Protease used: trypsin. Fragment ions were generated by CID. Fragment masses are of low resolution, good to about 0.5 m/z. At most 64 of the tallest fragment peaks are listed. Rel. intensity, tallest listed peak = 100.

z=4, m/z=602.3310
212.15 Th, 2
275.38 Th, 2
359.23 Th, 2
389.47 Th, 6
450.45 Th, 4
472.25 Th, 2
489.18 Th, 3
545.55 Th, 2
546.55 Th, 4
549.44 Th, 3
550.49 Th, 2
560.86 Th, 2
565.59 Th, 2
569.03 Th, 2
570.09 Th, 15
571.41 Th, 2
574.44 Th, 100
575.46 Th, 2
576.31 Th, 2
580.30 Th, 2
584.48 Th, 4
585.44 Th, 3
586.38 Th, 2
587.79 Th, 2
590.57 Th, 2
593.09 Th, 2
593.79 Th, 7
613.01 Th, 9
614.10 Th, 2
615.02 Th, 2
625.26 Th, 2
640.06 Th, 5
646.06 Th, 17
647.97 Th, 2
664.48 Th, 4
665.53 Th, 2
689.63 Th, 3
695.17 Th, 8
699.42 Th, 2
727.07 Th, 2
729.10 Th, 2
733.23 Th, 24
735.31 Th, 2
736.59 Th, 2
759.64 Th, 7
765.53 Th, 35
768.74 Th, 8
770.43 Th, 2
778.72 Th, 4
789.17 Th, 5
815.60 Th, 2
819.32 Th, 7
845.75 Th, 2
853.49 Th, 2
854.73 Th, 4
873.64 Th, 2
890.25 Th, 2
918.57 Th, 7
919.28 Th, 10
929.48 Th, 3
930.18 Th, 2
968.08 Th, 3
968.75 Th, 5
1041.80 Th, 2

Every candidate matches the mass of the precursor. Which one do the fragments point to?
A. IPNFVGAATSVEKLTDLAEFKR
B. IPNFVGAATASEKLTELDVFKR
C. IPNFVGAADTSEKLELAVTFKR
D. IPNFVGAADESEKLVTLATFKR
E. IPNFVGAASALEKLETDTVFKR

IPNFVGAATASEKLTELDVFKR, option B. Matched b and y ions: 20 for A, 30 for B, 21 for C, 21 for D and 22 for E.

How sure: very high, 99%
Peak identities: 275.38 y4++, 389.47 y6++, 450.45 y3, 549.44 y4, 570.09 y15+++, 613.01 y17+++, 646.06 y18+++, 664.48 y5, 665.53 y5 iso1, 689.63 y11++, 733.23 y12++, 765.53 y21+++, 768.74 y13++, 815.60 b16++, 819.32 y14++, 854.73 y15++, 890.25 y16++, 918.57 y17++, 929.48 b18++, 968.08 y18++